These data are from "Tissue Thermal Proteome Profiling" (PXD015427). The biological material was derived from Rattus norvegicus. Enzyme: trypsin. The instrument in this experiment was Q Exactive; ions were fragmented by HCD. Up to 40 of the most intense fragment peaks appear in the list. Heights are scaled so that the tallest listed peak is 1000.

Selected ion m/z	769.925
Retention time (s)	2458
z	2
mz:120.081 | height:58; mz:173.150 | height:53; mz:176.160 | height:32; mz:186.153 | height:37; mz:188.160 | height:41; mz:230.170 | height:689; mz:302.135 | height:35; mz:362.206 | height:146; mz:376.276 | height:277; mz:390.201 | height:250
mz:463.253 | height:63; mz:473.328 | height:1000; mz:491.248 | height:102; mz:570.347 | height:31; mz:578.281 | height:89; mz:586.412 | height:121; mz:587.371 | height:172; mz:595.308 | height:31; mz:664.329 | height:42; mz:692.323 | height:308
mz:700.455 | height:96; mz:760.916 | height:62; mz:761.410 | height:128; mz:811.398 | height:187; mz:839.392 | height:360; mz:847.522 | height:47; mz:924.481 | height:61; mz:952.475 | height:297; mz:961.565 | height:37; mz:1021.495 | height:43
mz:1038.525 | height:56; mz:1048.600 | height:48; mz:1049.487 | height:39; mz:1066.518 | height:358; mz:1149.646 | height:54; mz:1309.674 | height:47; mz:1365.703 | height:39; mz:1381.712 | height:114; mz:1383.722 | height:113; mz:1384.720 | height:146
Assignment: [TMT6plex]-C[Carbamidomethyl]TSNFLNPK[TMT6plex] 99%
Chemical formula: C62[13C]8H113N15[15N]2O19S
Calculated monoisotopic mass: 1537.8328 Da
Explained intensity: 86%
Protein: Sortilin (Sort1, O54861)
Residues: 738-746
Species: Rattus norvegicus
Stretches of unproven order: none
Peak annotations: Imm-F (120.081) | intact tag (230.170) | a1 (362.206) | y1 (376.276) | b1 (390.201) | a2 (463.253) | y2 (473.328) | b2 (491.248) | y3-NH3 (570.347) | b3 (578.281) | y3 (587.371) | a4 (664.329) | b4 (692.323) | y4 (700.455) | parent-H2O(2+) (760.916) | parent-NH3(2+) (761.410) | a5 (811.398) | b5 (839.392) | y5 (847.522) | a6 (924.481) | b6 (952.475) | y6 (961.565) | a7 (1038.525) | y7 (1048.600) | b7-NH3 (1049.487) | b7 (1066.518) | y8 (1149.646)